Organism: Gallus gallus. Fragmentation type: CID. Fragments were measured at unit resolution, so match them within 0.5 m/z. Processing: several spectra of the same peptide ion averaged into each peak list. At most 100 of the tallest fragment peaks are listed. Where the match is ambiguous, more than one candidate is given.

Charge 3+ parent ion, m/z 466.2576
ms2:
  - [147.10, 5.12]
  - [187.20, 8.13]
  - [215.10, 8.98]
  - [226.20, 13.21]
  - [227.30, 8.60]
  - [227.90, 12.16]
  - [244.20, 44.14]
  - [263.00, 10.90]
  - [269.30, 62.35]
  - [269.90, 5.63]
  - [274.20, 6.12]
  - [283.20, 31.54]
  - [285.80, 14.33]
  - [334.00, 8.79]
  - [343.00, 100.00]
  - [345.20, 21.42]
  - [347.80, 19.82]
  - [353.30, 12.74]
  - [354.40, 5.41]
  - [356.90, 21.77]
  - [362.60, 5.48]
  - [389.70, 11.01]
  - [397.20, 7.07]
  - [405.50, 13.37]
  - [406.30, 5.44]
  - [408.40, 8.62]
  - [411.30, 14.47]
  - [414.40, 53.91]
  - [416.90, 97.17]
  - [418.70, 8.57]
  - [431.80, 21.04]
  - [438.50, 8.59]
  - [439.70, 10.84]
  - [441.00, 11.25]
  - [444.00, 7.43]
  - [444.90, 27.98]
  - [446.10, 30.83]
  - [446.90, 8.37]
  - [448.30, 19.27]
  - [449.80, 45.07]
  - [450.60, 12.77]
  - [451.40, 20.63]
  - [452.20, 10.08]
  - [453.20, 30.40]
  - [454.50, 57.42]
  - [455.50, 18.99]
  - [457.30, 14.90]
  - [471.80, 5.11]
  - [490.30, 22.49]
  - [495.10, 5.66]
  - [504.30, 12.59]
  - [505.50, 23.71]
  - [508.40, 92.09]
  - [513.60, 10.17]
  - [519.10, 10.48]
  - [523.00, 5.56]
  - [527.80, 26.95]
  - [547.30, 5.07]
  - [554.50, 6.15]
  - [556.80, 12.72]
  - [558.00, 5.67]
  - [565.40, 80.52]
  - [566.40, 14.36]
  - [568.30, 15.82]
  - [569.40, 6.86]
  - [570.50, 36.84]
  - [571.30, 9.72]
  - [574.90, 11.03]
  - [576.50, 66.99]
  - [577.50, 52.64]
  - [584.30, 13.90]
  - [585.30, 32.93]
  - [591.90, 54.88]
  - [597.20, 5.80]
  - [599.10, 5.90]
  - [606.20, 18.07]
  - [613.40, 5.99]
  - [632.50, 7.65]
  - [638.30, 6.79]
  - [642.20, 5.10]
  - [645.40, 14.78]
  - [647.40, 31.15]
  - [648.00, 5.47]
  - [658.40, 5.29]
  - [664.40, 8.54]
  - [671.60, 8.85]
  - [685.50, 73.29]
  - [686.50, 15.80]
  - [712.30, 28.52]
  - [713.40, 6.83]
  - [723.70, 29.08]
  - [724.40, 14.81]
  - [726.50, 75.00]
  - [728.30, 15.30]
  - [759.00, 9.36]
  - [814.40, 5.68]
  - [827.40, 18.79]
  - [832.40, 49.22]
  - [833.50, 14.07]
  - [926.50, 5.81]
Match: SQHIVFDVQVPK
Reliability: firm, 99%
Could also be: none close
Molecular formula: C64H101N17O18; Theoretical neutral mass: 1395.7510 Da; Intensity explained: 37%; Residues whose order the peaks leave open: S1-H3, I4-V5
Identified fragments: y1 at 147.10, y2-H2O at 226.20, y2 at 244.20, b5²⁺ at 283.20, y6²⁺ or y3 at 343.00, b3 at 353.30, b6²⁺ at 356.90, b7²⁺ at 414.40, y7²⁺ at 416.90, b4-H2O at 448.30, y9²⁺ at 523.00, b9²⁺ at 527.80, b5-H2O at 547.30, b5 at 565.40, b5+i at 566.40, y5 at 570.50, y6 at 685.50, y6+i at 686.50, b6 at 712.30, b6+i at 713.40, b7 at 827.40, y7 at 832.40, y7+i at 833.50, b8 at 926.50